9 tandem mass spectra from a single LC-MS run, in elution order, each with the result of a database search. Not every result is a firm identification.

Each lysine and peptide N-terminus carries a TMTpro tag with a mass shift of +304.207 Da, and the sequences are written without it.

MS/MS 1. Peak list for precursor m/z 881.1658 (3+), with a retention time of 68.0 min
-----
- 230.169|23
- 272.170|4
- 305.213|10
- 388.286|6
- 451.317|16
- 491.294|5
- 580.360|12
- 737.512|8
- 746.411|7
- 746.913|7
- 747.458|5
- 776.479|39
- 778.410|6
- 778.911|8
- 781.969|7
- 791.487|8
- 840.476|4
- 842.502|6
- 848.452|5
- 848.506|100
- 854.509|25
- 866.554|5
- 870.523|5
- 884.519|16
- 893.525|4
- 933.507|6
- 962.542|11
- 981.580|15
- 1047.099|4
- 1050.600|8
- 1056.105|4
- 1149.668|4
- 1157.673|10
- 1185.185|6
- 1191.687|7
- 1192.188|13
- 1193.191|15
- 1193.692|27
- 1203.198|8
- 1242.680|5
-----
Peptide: KEDS[Phospho]VKGEPVEK - 99%
Modified residues: phosphorylation on S4
Chemical formula: C89[13C]28H198N19[15N]8O37P
Explained intensity: 58%
Matched peaks: 451.317 = y1, 580.360 = y2, 776.479 = y4, 962.542 = y6, 747.458 = y8(2+), 737.512 = b1, 866.554 = b2, 981.580 = b3, 491.294 = b3(2+), 840.476 = b6(2+), 933.507 = b8(2+), 781.969 = y9-H3PO4(2+), 1050.600 = b4-H3PO4, 1149.668 = b5-H3PO4, 791.487 = b6-H3PO4(2+), 884.519 = b8-H3PO4(2+), 1047.099 = b11-H3PO4(2+), 848.506 = precursor-H3PO4(3+), 305.213 = tag ion

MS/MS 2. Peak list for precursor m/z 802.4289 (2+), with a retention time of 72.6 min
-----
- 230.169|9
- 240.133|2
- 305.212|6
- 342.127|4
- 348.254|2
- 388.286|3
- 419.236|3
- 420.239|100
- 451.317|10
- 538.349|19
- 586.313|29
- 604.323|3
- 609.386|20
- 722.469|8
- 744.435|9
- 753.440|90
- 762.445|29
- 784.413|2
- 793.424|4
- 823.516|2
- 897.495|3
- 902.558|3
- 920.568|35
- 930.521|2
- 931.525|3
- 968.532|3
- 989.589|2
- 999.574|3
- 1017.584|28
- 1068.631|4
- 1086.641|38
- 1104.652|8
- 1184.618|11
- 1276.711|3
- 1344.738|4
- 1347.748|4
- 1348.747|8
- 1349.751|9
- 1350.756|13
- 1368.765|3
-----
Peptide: DPS[Phospho]PTLASK - 99%
Modified residues: phosphorylation on S3
Chemical formula: C55[13C]14H117N12[15N]4O24P
Explained intensity: 71%
Matched peaks: 451.317 = y1, 538.349 = y2, 609.386 = y3, 722.469 = y4, 823.516 = y5, 920.568 = y6, 1184.618 = y8, 420.239 = b1, 902.558 = y6-H2O, 989.589 = y7-H3PO4, 1086.641 = y8-H3PO4, 586.313 = b3-H3PO4, 784.413 = b5-H3PO4, 897.495 = b6-H3PO4, 968.532 = b7-H3PO4, 753.440 = precursor-H3PO4(2+), 793.424 = precursor-H2O(2+), 305.212 = tag ion

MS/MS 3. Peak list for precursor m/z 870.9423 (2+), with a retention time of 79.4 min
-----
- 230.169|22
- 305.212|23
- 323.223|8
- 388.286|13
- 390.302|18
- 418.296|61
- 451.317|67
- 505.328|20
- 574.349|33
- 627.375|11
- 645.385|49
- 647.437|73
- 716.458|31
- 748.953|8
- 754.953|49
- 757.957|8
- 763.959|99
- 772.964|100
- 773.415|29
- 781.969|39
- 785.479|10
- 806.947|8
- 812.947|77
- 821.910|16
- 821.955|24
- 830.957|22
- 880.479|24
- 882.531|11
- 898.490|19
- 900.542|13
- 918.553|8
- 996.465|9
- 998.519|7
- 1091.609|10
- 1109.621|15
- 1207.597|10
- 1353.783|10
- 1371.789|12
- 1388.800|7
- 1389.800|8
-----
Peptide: ISS[Phospho]APSS[Phospho]PVK - 95%
Modified residues: phosphorylation on S3 and phosphorylation on S7
Chemical formula: C58[13C]14H125N13[15N]4O27P2
Explained intensity: 39%
Matched peaks: 451.317 = y1, 647.437 = y3, 998.519 = y6, 418.296 = b1, 505.328 = b2, 716.458 = y4-H3PO4, 900.542 = y6-H3PO4, 574.349 = b3-H3PO4, 645.385 = b4-H3PO4, 996.465 = b7-H3PO4, 390.302 = a1, 821.955 = precursor-H3PO4(2+), 305.212 = tag ion

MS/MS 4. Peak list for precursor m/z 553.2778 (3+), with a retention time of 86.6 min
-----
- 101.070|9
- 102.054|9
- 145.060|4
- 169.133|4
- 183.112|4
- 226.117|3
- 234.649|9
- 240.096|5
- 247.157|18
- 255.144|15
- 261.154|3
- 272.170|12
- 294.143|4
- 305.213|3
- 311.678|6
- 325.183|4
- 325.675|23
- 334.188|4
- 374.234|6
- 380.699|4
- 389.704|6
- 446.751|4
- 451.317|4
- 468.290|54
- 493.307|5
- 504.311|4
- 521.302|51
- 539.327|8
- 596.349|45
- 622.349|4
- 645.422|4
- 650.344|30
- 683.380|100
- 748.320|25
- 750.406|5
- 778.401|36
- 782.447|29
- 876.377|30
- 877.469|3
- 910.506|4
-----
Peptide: S[Phospho]FEQVSGAPVPR - 99%
Modified residues: phosphorylation on S1
Chemical formula: C64[13C]7H114N17[15N]2O24P
Explained intensity: 81%
Matched peaks: 272.170 = y2, 468.290 = y4, 234.649 = y4(2+), 539.327 = y5, 596.349 = y6, 683.380 = y7, 782.447 = y8, 910.506 = y9, 748.320 = b3, 876.377 = b4, 255.144 = y2-NH3, 446.751 = y9-H2O(2+), 521.302 = b2-H3PO4, 650.344 = b3-H3PO4, 778.401 = b4-H3PO4, 877.469 = b5-H3PO4, 145.060 = SG internal, 226.117 = GAP internal, 325.183 = GAPV internal, 101.070 = Q immonium, 102.054 = E immonium, 305.213 = tag ion

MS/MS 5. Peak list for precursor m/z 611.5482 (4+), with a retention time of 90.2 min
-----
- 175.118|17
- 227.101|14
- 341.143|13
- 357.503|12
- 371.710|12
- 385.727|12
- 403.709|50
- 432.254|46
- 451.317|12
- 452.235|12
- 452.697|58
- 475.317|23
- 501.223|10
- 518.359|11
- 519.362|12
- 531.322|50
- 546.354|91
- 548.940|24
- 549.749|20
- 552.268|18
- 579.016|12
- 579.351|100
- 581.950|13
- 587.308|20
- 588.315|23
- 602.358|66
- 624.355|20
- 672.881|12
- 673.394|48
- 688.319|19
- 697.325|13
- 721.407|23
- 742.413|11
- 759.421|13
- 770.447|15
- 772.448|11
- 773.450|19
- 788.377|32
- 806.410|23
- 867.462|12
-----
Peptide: M[Oxidation]DRT[Phospho]PPPPTLS[Phospho]PAAVTVGR - 85%; alternatively M[Oxidation]DRT[Phospho]PPPPT[Phospho]LSPAAVTVGR - 10%
Modified residues: oxidation on M1, phosphorylation on T4 and phosphorylation on S11
Chemical formula: C93[13C]7H170N26[15N]2O36P2S
Explained intensity: 53%
Matched peaks, taking the likeliest candidate: 175.118 = y1, 432.254 = y4, 531.322 = y5, 602.358 = y6, 673.394 = y7, 770.447 = y8, 385.727 = y8(2+), 452.697 = b4(2+), 501.223 = b5(2+), 549.749 = b6(2+), 697.325 = b9(2+), 624.355 = y13-H3PO4(2+), 672.881 = y14-H3PO4(2+), 721.407 = y15-H3PO4(2+), 806.410 = b4-H3PO4, 403.709 = b4-H3PO4(2+), 452.235 = b5-H3PO4(2+), 688.319 = b9-H2O(2+), 788.377 = b11-H3PO4(2+)

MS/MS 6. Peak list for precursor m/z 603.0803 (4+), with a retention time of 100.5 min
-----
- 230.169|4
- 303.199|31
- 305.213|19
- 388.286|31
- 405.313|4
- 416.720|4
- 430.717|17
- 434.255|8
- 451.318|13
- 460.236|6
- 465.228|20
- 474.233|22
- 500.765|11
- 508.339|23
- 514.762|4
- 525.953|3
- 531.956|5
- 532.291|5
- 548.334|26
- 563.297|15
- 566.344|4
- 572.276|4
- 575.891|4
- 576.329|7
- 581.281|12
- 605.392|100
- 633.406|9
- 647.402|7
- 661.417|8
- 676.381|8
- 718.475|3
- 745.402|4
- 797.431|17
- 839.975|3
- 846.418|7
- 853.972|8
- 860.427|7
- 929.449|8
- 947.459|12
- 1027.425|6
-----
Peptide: EELS[Phospho]DSVDKLPGK - 95%
Modified residues: phosphorylation on S4
Chemical formula: C84[13C]21H177N18[15N]6O36P
Explained intensity: 65%
Matched peaks: 451.318 = y1, 508.339 = y2, 605.392 = y3, 303.199 = y3(2+), 718.475 = y4, 575.891 = y5(2+), 633.406 = y6(2+), 434.255 = b1, 563.297 = b2, 676.381 = b3, 846.418 = b9(2+), 745.402 = b4-H3PO4, 860.427 = b5-H3PO4, 947.459 = b6-H3PO4, 1027.425 = b6-H2O, 797.431 = b9-H3PO4(2+), 853.972 = b10-H3PO4(2+), 548.334 = DK internal, 647.402 = VDK internal, 661.417 = DKL internal, 305.213 = tag ion

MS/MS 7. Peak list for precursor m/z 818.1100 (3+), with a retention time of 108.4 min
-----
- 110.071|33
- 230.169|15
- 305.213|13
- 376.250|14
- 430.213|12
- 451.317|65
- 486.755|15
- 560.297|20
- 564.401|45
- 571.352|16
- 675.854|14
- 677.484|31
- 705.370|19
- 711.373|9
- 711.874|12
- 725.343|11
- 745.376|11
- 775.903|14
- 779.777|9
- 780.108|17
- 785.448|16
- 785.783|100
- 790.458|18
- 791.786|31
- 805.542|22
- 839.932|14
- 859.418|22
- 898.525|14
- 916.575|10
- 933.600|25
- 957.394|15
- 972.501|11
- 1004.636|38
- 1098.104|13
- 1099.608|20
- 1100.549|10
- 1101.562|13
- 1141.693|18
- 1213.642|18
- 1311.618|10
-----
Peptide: AS[Phospho]DGGANIQLHAQQLLK - 95%
Modified residues: phosphorylation on S2
Chemical formula: C91[13C]14H177N26[15N]4O34P
Explained intensity: 59%
Matched peaks: 451.317 = y1, 564.401 = y2, 677.484 = y3, 805.542 = y4, 933.600 = y5, 1004.636 = y6, 1141.693 = y7, 571.352 = y7(2+), 376.250 = b1, 957.394 = b7, 1311.618 = b10, 916.575 = y5-NH3, 560.297 = b3-H3PO4, 745.376 = b6-H3PO4, 859.418 = b7-H3PO4, 972.501 = b8-H3PO4, 1213.642 = b10-H3PO4, 675.854 = b11-H3PO4(2+), 711.373 = b12-H3PO4(2+), 785.448 = precursor-H3PO4(3+), 110.071 = H immonium, 305.213 = tag ion, 711.874 = b12-H3PO4(2+) M+1

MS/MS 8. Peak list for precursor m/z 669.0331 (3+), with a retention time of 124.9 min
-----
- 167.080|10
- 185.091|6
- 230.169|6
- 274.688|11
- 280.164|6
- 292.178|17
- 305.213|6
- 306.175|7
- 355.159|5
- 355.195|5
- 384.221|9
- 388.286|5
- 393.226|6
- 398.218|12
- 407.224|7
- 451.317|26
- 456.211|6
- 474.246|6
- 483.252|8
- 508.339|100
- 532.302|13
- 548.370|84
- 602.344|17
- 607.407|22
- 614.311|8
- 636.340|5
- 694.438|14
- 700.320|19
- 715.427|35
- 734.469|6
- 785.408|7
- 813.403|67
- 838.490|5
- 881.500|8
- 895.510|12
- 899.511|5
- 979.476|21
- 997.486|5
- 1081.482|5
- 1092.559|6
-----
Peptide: S[Phospho]LDLPSIGGSSVGK - 90%
Modified residues: phosphorylation on S1
Chemical formula: C72[13C]14H148N17[15N]4O30P
Explained intensity: 62%
Matched peaks: 451.317 = y1, 508.339 = y2, 607.407 = y3, 694.438 = y4, 838.490 = y6, 895.510 = y7, 700.320 = b3, 813.403 = b4, 997.486 = b6, 602.344 = b3-H3PO4, 715.427 = b4-H3PO4, 899.511 = b6-H3PO4, 979.476 = b6-H2O, 1092.559 = b7-H2O, 785.408 = a4, 167.080 = PS-H2O internal, 185.091 = PS internal, 355.195 = PSIG internal, 305.213 = tag ion

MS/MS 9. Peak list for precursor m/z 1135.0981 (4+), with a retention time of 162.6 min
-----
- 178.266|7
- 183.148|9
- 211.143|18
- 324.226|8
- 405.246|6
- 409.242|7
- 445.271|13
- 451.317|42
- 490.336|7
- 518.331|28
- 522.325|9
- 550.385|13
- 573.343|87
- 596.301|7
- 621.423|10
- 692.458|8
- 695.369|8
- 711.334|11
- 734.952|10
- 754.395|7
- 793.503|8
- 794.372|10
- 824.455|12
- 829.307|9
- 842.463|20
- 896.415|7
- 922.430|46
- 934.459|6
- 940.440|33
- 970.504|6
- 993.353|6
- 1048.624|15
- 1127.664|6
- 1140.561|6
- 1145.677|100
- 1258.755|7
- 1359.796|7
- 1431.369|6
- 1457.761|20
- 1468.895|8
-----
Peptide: AS[Phospho]PATQPPPLLPPST[Phospho]PGPDATVVGSAPTPLLPPSATAAVK - 30%; alternatively AS[Phospho]PATQPPPLLPPSTPGPDATVVGSAPT[Phospho]PLLPPSATAAVK - 20%; alternatively AS[Phospho]PATQPPPLLPPSTPGPDATVVGS[Phospho]APTPLLPPSATAAVK - 15%; alternatively AS[Phospho]PATQPPPLLPPS[Phospho]TPGPDATVVGSAPTPLLPPSATAAVK - 15%
Matched peaks, taking the likeliest candidate: 451.317 = y1, 550.385 = y2, 621.423 = y3, 692.458 = y4, 793.503 = y5, 1048.624 = y8, 1145.677 = y9, 573.343 = y9(2+), 1258.755 = y10, 1468.895 = y12, 734.952 = y12(2+), 711.334 = b4, 940.440 = b6, 1457.761 = b11, 1127.664 = y9-H2O, 445.271 = b2-H3PO4, 794.372 = b5-H2O, 842.463 = b6-H3PO4, 922.430 = b6-H2O, 1359.796 = b11-H3PO4, 183.148 = PL-CO internal, 211.143 = PL internal, 324.226 = PLL internal, 405.246 = PPPL internal, 409.242 = PTPL internal, 518.331 = PPPLL internal, 522.325 = PTPLL internal

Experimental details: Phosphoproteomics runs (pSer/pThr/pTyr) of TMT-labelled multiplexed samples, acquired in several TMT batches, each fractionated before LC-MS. Conditions of this sample: fraction: 5. Cleavage enzyme: trypsin. Dissociation method: HCD.